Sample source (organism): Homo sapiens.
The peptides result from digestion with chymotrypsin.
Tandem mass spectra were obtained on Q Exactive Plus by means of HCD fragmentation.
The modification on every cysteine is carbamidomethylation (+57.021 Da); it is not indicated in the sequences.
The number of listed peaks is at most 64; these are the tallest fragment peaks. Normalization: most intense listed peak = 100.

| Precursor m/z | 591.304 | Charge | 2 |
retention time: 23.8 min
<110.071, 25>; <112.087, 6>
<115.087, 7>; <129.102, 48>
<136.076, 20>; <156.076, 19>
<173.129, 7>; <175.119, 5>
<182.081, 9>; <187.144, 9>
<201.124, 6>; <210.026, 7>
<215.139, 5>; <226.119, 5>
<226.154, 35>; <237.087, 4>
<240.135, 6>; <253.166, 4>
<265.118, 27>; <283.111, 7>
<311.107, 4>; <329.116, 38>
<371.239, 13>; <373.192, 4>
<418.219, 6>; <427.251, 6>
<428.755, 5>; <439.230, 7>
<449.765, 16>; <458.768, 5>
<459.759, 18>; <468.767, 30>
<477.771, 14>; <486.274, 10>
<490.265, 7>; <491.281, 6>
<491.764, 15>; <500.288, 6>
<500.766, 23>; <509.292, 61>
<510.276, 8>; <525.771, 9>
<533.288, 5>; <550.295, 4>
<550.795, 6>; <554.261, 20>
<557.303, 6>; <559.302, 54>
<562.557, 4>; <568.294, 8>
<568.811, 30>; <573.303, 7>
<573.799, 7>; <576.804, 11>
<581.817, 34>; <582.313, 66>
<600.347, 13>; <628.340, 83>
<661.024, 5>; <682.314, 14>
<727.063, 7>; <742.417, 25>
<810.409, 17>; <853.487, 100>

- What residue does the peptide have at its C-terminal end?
  Y (tyrosine).

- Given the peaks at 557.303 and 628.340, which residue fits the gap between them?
  The match is alanine (A): gap 71.037, residue mass 71.037.

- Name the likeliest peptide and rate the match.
  - TLRDAAPKM(+15.99)Y 99%

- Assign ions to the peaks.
  - 182.081: y1
- 329.116: y2
- 554.261: y4
- 215.139: b2
- 371.239: b3
- 557.303: b5
- 628.340: b6
- 853.487: b8
- 427.251: b8²⁺
- 500.766: b9²⁺
- 265.118: y2-CH4SO
- 311.107: y2-H2O
- 490.265: y4-CH4SO
- 491.764: b9-H2O²⁺
- 187.144: a2
- 600.347: a6
- 559.302: precursor-CH4SO²⁺
- 240.135: AAP internal
- 373.192: PKM(+15.99) internal
- 112.087: imm R-NH3
- 136.076: imm Y

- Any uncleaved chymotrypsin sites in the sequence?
  1 altogether: after L2.